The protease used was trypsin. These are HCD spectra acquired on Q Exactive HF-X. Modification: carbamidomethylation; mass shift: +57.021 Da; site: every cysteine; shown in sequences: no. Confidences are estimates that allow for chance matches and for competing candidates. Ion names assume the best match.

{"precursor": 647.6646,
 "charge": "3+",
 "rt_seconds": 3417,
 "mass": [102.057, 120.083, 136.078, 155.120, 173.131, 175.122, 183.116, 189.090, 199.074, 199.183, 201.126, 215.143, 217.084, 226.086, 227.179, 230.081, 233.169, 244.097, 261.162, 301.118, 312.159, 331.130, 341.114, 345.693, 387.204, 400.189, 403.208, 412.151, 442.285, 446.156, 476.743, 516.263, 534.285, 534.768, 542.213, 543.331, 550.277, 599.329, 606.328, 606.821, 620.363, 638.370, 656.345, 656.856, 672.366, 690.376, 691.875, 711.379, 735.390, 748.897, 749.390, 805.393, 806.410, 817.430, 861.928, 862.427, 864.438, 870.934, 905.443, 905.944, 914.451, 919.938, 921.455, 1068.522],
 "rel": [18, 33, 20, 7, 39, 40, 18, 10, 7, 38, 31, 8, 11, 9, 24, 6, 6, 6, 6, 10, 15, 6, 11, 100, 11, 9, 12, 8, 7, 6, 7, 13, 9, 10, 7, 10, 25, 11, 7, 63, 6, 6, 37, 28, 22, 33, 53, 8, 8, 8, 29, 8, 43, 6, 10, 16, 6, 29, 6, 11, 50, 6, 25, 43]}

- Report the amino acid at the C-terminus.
  Residue: arginine (R).

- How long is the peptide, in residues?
  16 residues.

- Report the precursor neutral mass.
  That works out to 1939.972 Da: (m/z − 1.00728) × 3.

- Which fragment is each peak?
    345.693 y5++
  606.821 y9++
  691.875 y11++
  914.451 y15++
  806.410 y13++
  175.122 y1
  173.131 a2
  120.083 immonium F
  690.376 y5
  201.126 b2
  870.934 y14++
  749.390 y12++
  550.277 y8++
  672.366 y5-H2O
  102.057 immonium E
  183.116 b2-H2O
  862.427 y14-NH3++
  312.159 b3-H2O
  516.263 int(N[Deamidated]FRP)
  403.208 y6++
  217.084 int(SE)
  905.944 y15-NH3++
  387.204 y3
  301.118 int(NDA)
  189.090 int(SE-CO)
  861.928 y14-H2O++
  400.189 int(NDAV)
  226.086 int(EN-H2O)
  476.743 y7++
  199.074 int(SE-H2O)
  542.213 b5-NH3
  244.097 int(EN)
  446.156 int(SEND)
  905.443 y15-H2O++
  230.081 int(ND)
  261.162 int(IF)
  233.169 int(IF-CO)
  331.130 int(SEN)

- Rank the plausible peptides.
  1. LSENDAVIFFN[Deamidated]FRPDR, probability 99%